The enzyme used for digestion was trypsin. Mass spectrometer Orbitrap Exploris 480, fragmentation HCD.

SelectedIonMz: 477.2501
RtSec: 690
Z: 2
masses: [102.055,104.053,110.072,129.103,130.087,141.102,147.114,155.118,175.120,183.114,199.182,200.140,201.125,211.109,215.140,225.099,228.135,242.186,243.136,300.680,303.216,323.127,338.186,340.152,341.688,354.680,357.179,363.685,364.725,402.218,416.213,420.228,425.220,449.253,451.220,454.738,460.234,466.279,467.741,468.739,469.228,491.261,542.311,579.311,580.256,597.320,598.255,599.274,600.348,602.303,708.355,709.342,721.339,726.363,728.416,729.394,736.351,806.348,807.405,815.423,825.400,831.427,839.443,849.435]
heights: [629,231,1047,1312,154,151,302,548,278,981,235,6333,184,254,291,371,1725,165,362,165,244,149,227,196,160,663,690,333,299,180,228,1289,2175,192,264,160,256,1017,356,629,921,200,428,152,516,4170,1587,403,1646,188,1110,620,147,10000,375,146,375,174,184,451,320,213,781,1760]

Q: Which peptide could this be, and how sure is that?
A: NLEMYRK
Confidence: high

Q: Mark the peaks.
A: 102.055 immonium E; 104.053 immonium M; 129.103 y1-H2O; 130.087 y1-NH3; 147.114 y1; 200.140 a2; 211.109 b2-NH3; 215.140 LE-CO internal; 228.135 b2; 243.136 LE internal; 303.216 y2; 340.152 b3-NH3; 354.680 y5-H2O 2+; 357.179 b3; 363.685 y5 2+; 420.228 y6 2+; 449.253 y3-NH3; 466.279 y3; 468.739 p-NH3 2+; 579.311 y4-H2O; 580.256 EMYR internal; 597.320 y4; 708.355 y5-H2O; 709.342 y5-NH3; 726.363 y5; 839.443 y6

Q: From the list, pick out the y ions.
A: y1, y2, y3, y4, y5 and y6.